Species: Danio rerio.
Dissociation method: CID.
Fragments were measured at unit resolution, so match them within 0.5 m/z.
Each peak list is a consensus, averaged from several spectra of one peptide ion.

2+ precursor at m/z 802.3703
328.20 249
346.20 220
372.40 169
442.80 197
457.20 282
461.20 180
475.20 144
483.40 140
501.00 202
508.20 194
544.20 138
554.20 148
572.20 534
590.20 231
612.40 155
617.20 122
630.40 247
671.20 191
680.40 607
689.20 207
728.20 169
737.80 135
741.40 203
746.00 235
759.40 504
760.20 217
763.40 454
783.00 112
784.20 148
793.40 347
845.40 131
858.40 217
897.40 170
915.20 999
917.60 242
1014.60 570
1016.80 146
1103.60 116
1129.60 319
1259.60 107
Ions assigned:
372.40 y_3
630.40 y_5
759.40 y_6
858.40 y_7
915.20 y_8
1014.60 y_9
1129.60 y_10
680.40 y_12 2+
737.80 y_13 2+
346.20 b_3
475.20 b_4
590.20 b_5
689.20 b_6
845.40 b_8
1103.60 b_10
612.40 y_5-H2O
741.40 y_6-H2O
897.40 y_8-H2O
328.20 b_3-H2O
457.20 b_4-H2O
572.20 b_5-H2O
671.20 b_6-H2O
728.20 b_7-H2O
793.40 parent-H2O 2+
Likeliest peptide: (+42.01)-SDTEDVGVEEEKPK (99%)
Modifications: acetylation on the N-terminus; Chemical formula: C66H106N16O30; Intensity explained: 70%; Residues whose order the peaks leave open: K12-K14